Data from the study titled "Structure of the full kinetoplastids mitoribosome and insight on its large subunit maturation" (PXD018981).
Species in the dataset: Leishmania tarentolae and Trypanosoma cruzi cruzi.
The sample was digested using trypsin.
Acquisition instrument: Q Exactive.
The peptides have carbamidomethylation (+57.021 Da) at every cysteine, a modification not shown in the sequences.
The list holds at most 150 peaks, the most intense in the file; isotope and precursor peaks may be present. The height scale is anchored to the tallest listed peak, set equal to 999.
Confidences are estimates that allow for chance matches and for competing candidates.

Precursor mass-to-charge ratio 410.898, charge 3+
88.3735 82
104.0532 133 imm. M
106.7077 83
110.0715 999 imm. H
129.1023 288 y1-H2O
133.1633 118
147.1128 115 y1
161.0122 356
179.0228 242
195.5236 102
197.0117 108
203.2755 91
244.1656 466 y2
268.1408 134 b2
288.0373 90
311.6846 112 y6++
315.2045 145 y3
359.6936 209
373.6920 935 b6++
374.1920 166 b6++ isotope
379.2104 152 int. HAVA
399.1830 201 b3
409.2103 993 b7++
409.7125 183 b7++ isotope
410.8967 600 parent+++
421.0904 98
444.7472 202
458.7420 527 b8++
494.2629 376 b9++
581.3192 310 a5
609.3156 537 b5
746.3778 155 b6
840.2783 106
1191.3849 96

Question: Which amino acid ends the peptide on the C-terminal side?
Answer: The residue is lysine (K).

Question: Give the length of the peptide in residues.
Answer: Residue count: 11.

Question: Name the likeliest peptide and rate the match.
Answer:
1. (pyro)-QRMPIHAVAPK | confident

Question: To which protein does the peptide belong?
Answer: ATP synthase subunit beta (C3747_137g85, A0A2V2WKF5, Trypanosoma cruzi), residues 136 to 146 (shared; other genes: 1).

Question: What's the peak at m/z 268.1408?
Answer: m/z 268.1408 represents b2, namely the first 2 residues (QR), charge 1+.